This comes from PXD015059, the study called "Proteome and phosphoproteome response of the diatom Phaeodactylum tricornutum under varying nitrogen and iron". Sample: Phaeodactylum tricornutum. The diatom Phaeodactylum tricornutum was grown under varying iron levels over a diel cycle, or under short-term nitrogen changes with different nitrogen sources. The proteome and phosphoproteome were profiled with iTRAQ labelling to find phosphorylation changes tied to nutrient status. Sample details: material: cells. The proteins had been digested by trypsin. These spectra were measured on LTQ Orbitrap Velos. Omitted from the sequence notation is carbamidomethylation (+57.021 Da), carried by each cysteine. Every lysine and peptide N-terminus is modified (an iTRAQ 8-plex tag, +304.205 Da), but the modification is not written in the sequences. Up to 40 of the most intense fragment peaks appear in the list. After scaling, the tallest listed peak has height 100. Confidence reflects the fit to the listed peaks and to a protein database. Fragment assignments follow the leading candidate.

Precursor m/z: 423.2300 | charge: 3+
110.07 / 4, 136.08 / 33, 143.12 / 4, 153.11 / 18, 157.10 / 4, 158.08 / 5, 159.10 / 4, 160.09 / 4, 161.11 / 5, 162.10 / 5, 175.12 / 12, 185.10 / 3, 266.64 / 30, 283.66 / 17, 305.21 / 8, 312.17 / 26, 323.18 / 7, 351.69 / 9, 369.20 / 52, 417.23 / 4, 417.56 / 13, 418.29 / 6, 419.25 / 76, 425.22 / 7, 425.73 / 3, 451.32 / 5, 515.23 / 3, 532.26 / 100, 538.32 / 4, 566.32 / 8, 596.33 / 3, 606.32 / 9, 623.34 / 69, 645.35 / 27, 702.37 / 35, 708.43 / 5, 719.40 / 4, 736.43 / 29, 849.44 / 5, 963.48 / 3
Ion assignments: [(175.12, "y1 +R"), (312.17, "y2 +H"), (369.20, "y3 +G"), (185.10, "y3^2"), (532.26, "y4 +Y"), (266.64, "y4^2"), (645.35, "y5 +L"), (323.18, "y5^2"), (702.37, "y6 +G"), (351.69, "y6^2"), (849.44, "y7 +F"), (425.22, "y7^2"), (419.25, "b1 +N"), (566.32, "b2 +F"), (623.34, "b3 +G"), (736.43, "b4 +L"), (515.23, "y4-NH3"), (606.32, "b3-NH3"), (719.40, "b4-NH3"), (538.32, "a2"), (708.43, "a4"), (417.23, "precursor-H2O^3"), (417.56, "precursor-NH3^3"), (110.07, "Imm-H"), (136.08, "Imm-Y"), (305.21, "whole tag")]
Call: NFGLYGHR 0.99
Calculated monoisotopic mass: 1266.6776 Da
Error: -7.4 ppm
Cleavages seen: 7 of 7
Protein match: Aspartate aminotransferase (PTTT1_LOCUS37466, A0A8J9X9Q8)
Protein positions: 179-186
Taxon: Phaeodactylum tricornutum
Precursor neutral mass: 1266.668 Da